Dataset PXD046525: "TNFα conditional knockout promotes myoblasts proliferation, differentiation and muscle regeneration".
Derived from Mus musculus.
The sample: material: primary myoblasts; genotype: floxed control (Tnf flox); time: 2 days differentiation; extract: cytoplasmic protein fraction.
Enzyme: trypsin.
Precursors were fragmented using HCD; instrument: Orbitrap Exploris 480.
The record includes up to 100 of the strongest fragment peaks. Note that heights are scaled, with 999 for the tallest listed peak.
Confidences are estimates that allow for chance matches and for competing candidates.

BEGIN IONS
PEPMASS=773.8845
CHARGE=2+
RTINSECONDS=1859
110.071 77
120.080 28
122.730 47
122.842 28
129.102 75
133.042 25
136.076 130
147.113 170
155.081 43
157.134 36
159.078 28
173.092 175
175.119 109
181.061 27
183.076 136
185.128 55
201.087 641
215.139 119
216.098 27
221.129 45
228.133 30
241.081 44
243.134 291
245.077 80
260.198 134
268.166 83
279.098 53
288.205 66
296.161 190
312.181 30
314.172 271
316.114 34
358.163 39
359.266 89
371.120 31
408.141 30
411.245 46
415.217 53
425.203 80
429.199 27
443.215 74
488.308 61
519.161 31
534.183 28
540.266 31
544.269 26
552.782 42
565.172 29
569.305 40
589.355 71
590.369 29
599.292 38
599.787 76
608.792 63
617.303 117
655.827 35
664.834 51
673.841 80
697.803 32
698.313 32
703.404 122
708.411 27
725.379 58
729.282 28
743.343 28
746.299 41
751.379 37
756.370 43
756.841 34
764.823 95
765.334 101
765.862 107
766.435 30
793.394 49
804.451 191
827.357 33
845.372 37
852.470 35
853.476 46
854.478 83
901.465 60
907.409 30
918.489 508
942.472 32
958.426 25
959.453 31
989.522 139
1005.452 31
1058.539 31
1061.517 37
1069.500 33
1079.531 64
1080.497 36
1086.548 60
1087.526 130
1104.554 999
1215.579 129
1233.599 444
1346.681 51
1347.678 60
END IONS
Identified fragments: y1 = 147.113 | y2 = 260.198 | y3 = 359.266 | y4 = 488.308 | y5 = 589.355 | y6 = 703.404 | y7 = 804.451 | y8 = 918.489 | y9 = 989.522 | y10 = 1104.554 | y10²⁺ = 552.782 | y11 = 1233.599 | y11²⁺ = 617.303 | y12 = 1346.681 | y12²⁺ = 673.841 | b2 = 201.087 | b3 = 314.172 | b4 = 443.215 | y1-H2O = 129.102 | y8-NH3 = 901.465 | y10-H2O = 1086.548 | y10-NH3 = 1087.526 | y10-NH3²⁺ = 544.269 | y11-H2O = 1215.579 | y11-NH3²⁺ = 608.792 | y12-H2O²⁺ = 664.834 | b2-H2O = 183.076 | b3-H2O = 296.161 | b4-H2O = 425.203 | a2 = 173.092 | a4 = 415.217 | internal AL-CO = 157.134 | internal AL = 185.128 | internal LE-CO = 215.139 | internal NT = 216.098 | internal LE = 243.134 | internal EN(deam) = 245.077 | internal EN(deam)A = 316.114 | internal LEN(deam) = 358.163 | internal ALEN(deam) = 429.199 | y12 M+1 = 1347.678
Assignment: EALEN(deam)ANTNTEVLK (0.99)
Modifications: deamidation on N5
Molecular formula: C64H107N17O27
Share of listed intensity explained: 70%
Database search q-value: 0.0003
Protein match: Charged multivesicular body protein 4b (Chmp4b, Q9D8B3)
Protein's organism: Mus musculus
Precursor neutral mass: 1545.754 Da